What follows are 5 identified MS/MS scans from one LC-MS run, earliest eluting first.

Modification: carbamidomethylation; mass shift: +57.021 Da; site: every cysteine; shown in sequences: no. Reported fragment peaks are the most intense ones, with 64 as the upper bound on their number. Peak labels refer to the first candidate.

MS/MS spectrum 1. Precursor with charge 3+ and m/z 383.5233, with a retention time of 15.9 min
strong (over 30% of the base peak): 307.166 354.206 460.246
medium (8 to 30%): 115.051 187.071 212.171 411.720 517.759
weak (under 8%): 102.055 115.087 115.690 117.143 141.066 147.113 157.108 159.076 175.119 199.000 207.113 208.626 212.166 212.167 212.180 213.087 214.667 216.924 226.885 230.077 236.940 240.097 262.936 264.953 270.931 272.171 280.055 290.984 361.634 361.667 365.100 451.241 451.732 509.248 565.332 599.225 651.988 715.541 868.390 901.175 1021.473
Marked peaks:
175.119 y1 +R
272.171 y2 +P
565.332 y4 +HR
354.206 y6(2+) +AA
411.720 y7(2+) +D
460.246 y8(2+) +P
307.166 y8(3+)
517.759 y9(2+) +D
115.051 b1 +(+43.01)-A
230.077 b2 +D
157.108 y1-H2O
451.241 y8-H2O(2+)
451.732 y8-NH3(2+)
509.248 y9-NH3(2+)
159.076 internal DA-CO
187.071 internal DA
213.087 internal DP
Top candidate: (+43.01)-ADPDAAHRPR
Certainty: 99%
Elemental formula: C46H73N19O16 | Calculated monoisotopic mass: 1147.5483 Da | Precursor mass error: -0.2 ppm

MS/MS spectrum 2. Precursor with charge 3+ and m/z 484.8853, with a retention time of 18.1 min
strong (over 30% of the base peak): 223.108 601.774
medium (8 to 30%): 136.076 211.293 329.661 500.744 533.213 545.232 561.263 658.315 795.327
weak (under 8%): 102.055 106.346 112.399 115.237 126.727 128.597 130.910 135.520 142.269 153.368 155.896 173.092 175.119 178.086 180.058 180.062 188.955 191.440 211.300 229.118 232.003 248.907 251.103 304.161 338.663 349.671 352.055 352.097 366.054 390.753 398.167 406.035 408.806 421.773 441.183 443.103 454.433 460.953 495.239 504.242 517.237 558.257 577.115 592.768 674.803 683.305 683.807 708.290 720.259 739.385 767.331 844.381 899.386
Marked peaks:
175.119 y1 +R
304.161 y2 +E
504.242 y4 +AE
561.263 y5 +G
658.315 y6 +P
329.661 y6(2+)
844.381 y8 +GE
500.744 y9(2+) +R
558.257 y10(2+) +D
601.774 y11(2+) +S
683.305 y12(2+) +Y
251.103 b2 +SY
795.327 b7
398.167 b7(2+)
592.768 y11-H2O(2+)
223.108 a2
767.331 a7
102.055 immonium E
136.076 immonium Y
683.807 y12(2+) iso1
Top candidate: SYSDRGEPGAEER
Certainty: 99%
Elemental formula: C58H89N19O25 | Calculated monoisotopic mass: 1451.6277 Da | Precursor mass error: +4.4 ppm

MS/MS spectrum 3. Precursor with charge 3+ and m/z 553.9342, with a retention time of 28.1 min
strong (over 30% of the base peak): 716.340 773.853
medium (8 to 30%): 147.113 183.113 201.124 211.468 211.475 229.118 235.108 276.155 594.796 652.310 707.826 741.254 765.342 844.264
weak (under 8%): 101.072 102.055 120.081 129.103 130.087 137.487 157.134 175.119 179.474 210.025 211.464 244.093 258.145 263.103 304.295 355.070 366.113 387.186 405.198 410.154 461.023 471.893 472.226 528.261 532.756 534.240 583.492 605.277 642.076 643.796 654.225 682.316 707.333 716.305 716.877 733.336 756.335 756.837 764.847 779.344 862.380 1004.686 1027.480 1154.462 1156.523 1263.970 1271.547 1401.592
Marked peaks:
147.113 y1 +K
276.155 y2 +E
405.198 y3 +E
534.240 y4 +E
605.277 y5 +A
733.336 y6 +Q
862.380 y7 +E
594.796 y10(2+) +GRL
652.310 y11(2+) +D
716.340 y12(2+) +Q
773.853 y13(2+) +D
229.118 b2 +LD
528.261 b9(2+)
129.103 y1-H2O
130.087 y1-NH3
258.145 y2-H2O
387.186 y3-H2O
716.305 y6-NH3
643.796 y11-NH3(2+)
707.333 y12-H2O(2+)
707.826 y12-NH3(2+)
764.847 y13-H2O(2+)
765.342 y13-NH3(2+)
201.124 a2
244.093 internal DQ
101.072 immonium Q
102.055 immonium E
Top candidate: LDQDGRLEQAEEEK
Certainty: 99%
Elemental formula: C67H110N20O29 | Calculated monoisotopic mass: 1658.7748 Da | Precursor mass error: +3.6 ppm

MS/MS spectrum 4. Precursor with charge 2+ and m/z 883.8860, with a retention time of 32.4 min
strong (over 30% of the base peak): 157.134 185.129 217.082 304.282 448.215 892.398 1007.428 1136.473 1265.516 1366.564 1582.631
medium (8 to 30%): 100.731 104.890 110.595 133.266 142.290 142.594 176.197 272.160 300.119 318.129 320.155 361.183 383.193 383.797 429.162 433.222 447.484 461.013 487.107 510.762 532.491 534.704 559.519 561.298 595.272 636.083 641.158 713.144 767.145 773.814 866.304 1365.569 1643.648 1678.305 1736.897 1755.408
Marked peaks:
361.183 y3 +GER
448.215 y4 +S
561.298 y5 +L
892.398 y8 +SDE
1007.428 y9 +N(+0.98)
1136.473 y10 +E
1265.516 y11 +E
1366.564 y12 +T
1582.631 y14 +SE
185.129 b2 +AI
272.160 b3 +S
383.193 b4-H2O
157.134 a2
217.082 internal SE
300.119 internal SET-H2O
318.129 internal SET
Top candidate: AISETEEN(+0.98)SDELSGER
Certainty: 99%
Elemental formula: C69H111N19O35 | Calculated monoisotopic mass: 1765.7490 Da | Precursor mass error: +4.8 ppm

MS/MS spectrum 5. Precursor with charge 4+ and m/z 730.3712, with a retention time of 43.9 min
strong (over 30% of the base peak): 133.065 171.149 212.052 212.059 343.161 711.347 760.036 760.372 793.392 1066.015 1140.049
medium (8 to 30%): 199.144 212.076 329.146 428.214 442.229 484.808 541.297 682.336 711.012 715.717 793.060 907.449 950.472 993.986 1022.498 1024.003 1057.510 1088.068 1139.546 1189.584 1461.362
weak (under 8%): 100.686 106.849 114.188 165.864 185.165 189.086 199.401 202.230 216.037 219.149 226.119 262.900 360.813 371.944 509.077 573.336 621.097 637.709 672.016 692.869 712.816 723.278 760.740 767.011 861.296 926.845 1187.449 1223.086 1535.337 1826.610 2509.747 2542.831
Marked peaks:
573.336 y5
950.472 y17(2+)
993.986 y18(2+) +S
1022.498 y19(2+) +G
1066.015 y20(2+) +S
711.012 y20(3+)
1139.546 y21(2+) +F
760.036 y21(3+)
793.060 y22(3+) +V
199.144 b2 +VV
428.214 b4 +ND
541.297 b5 +L
1057.510 y20-NH3(2+)
171.149 a2
329.146 internal VND
343.161 internal NDL
442.229 internal VNDL
711.347 y20(3+) iso1
760.372 y21(3+) iso1
793.392 y22(3+) iso1
1140.049 y21(2+) iso1
Top candidate: VVNDLVFSGSSDQSVHAHNIHTGELVR at M+1
Certainty: 90%
Elemental formula: C125H197N39O42 | Calculated monoisotopic mass: 2916.4478 Da

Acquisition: The sample was prepared from Homo sapiens. Sample details: strain: U2OS; material: cells; method: Q Exactive HF; fraction: F0. The sample was digested using trypsin. Spectra were acquired by HCD fragmentation.